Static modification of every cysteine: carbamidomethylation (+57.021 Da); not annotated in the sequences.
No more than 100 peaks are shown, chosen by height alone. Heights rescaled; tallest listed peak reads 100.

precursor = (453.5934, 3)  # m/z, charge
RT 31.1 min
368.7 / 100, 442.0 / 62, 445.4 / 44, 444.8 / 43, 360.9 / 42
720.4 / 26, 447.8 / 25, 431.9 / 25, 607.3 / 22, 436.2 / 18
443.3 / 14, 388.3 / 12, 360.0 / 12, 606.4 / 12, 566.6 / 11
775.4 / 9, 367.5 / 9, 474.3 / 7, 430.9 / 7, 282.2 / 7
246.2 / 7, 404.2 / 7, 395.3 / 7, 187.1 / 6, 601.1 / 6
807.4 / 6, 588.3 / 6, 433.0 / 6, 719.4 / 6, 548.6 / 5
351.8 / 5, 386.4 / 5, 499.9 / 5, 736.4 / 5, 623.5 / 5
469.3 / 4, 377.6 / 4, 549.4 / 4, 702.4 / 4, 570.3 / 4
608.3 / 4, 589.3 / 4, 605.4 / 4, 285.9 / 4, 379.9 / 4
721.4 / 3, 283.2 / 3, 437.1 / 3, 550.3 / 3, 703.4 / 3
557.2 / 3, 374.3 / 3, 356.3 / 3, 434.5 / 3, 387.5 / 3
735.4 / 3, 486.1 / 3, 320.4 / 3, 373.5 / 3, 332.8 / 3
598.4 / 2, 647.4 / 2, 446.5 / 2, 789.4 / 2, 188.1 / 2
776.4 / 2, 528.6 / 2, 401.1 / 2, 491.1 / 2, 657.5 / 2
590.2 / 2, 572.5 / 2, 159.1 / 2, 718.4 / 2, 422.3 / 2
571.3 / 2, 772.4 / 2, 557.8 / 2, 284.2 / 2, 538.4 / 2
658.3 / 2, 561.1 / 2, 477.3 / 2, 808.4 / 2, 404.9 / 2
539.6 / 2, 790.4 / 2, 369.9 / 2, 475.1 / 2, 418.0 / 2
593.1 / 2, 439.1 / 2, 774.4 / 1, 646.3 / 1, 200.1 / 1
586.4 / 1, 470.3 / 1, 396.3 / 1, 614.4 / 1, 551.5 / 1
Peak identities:
y2: 246.2
y3: 360.9
y4: 474.3
y5: 588.3
y6: 702.4
y7: 789.4
y8^2: 445.4
b3: 356.3
b4: 469.3
b6: 657.5
b8^2: 443.3
parent-H2O^3: 447.8
b4 isotope: 470.3
y4 isotope: 475.1
y7 isotope: 790.4
Suggested sequence: KNILTSNNIDVK (confidence 99%)
Molecular formula: C58H103N17O20 | Error: +1.4 ppm | Share of listed intensity explained: 22% | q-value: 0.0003

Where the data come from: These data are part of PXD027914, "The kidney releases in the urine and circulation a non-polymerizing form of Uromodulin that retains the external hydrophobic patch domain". The analysed material came from Homo sapiens. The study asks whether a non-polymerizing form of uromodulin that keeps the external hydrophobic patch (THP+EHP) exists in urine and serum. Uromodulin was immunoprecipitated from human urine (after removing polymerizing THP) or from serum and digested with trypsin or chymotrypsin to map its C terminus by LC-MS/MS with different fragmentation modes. Sample details: method: Orbitrap Fusion Lumos, chymotrypsin digest, CID. Enzyme used for proteolysis: chymotrypsin. These are CID spectra. Fragments were measured at unit resolution, so match them within 0.5 m/z.